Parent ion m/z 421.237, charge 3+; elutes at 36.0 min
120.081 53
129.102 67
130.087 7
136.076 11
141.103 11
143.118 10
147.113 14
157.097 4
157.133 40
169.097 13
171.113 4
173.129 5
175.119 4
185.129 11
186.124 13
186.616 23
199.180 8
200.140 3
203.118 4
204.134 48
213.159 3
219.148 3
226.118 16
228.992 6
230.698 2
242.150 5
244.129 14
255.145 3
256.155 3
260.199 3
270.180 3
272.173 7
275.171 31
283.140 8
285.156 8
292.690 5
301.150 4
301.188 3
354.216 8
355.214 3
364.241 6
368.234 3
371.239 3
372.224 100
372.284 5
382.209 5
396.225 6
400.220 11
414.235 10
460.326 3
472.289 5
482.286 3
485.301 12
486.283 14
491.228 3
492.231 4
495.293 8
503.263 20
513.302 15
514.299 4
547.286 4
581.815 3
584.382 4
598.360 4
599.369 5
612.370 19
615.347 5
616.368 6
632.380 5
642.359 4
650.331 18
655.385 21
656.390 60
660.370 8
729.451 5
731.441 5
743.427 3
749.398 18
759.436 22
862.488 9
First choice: VGDKIVFMPAGK (99%)
Share of listed intensity explained: 62%
Backbone bonds with an ion: 10 of 11
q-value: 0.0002
Neutral mass: 1260.689 Da
Residues whose order the peaks leave open: D3-K4
What each peak is: 147.113 -> y1, 204.134 -> y2, 275.171 -> y3, 372.224 -> y4, 186.616 -> y4^2, 503.263 -> y5, 650.331 -> y6, 749.398 -> y7, 862.488 -> y8, 581.815 -> y11^2, 157.097 -> b2, 400.220 -> b4, 513.302 -> b5, 612.370 -> b6, 759.436 -> b7, 130.087 -> y1-NH3, 186.124 -> y2-H2O, 354.216 -> y4-H2O, 382.209 -> b4-H2O, 495.293 -> b5-H2O, 129.102 -> a2, 244.129 -> a3, 731.441 -> a7, 141.103 -> int. PA-CO, 169.097 -> int. PA, 213.159 -> int. IV, 226.118 -> int. PAG, 301.150 -> int. GDK, 414.235 -> int. GDKI, 120.081 -> immonium F

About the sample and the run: Experimental condition: organism: Metallosphaera javensis and Candidatus Micrarchaeota ARM-1; material: whole cells; treatment: co-culture with symbiont ARM-1. Enzymatic digestion was performed using trypsin. Spectra were acquired by HCD fragmentation; the instrument was Orbitrap Exploris 480.